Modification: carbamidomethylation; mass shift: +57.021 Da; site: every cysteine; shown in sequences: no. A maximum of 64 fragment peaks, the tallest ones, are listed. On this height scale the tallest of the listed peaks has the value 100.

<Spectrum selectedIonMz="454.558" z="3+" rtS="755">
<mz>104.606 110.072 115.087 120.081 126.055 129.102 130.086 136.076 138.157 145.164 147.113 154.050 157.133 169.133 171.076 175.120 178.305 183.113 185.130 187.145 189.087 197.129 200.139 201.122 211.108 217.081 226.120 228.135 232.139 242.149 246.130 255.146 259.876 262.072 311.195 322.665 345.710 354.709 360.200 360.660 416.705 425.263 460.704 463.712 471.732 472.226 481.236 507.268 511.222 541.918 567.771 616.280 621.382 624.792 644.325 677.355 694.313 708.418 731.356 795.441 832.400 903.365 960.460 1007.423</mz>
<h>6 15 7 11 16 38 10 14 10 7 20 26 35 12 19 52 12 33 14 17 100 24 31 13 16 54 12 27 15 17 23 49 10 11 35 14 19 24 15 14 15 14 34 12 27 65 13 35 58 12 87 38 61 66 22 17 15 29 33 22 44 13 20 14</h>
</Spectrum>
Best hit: LNITAENDCRR (confidence 0.99)
Modified residues: only the fixed ones | Calculated mass: 1360.6517 Da | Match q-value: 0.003 | From protein: Exportin-6 (XPO6, Q96QU8) | Position in protein: 539-549
Ion assignments: y1 175.120 | a2 200.139 | b2-NH3 211.108 | b2 228.135 | y3^2 246.130 | y5^2 360.660 | y7^2 460.704 | y9^2 567.771 | y10-NH3^2 616.280 | y10^2 624.792

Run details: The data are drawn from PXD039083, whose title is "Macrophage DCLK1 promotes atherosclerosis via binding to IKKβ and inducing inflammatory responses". The sample was obtained from Homo sapiens. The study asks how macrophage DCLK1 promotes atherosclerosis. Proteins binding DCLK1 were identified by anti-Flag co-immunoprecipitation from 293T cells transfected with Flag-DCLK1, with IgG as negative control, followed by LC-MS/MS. Lysates of 293T cells transfected with Flag-DCLK1 were immunoprecipitated with anti-Flag antibody or control IgG on Protein A+G agarose; LC-MS/MS on Q Exactive Plus. Conditions of this sample: strain: HEK293T; material: cell lysate immunoprecipitate; genotype: Flag-DCLK1 overexpression; extract: co-immunoprecipitation. Digestion: trypsin. Instrument used: Q Exactive Plus. Fragmentation used: HCD.